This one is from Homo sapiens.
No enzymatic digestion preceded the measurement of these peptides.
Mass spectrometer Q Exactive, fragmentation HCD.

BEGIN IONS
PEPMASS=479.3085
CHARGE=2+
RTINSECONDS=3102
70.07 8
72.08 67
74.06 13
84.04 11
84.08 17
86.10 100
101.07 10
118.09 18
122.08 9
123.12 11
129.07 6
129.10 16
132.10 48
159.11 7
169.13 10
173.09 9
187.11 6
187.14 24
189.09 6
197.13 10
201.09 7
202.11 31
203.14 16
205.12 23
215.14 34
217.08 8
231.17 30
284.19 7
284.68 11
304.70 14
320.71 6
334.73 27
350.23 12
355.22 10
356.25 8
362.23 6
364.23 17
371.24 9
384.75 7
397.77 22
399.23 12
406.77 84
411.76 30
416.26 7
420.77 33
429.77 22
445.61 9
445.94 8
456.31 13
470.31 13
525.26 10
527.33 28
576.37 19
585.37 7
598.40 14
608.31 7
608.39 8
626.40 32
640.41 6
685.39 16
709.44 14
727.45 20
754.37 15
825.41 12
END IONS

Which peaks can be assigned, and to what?
  118.09 y1
  231.17 y2
  399.23 b3
  527.33 b4
  626.40 b5
  727.45 b6
  364.23 b6^2
  420.77 b7^2
  608.39 b5-18
  304.70 b5-18^2
  709.44 b6-18
  355.22 b6-18^2
  411.76 b7-18^2
  371.24 a3
  598.40 a5
  470.31 prec-18^2
  72.08 immonium V
  74.06 immonium T
  84.04 immonium E-18
  84.08 immonium K-17
  86.10 immonium L/I

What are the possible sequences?
#1 REIKVTLV (95%)

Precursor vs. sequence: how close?
The deviation from the calculated m/z of 479.3082 is +0.6 ppm.

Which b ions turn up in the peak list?
b3, b4, b5, b6 and b7.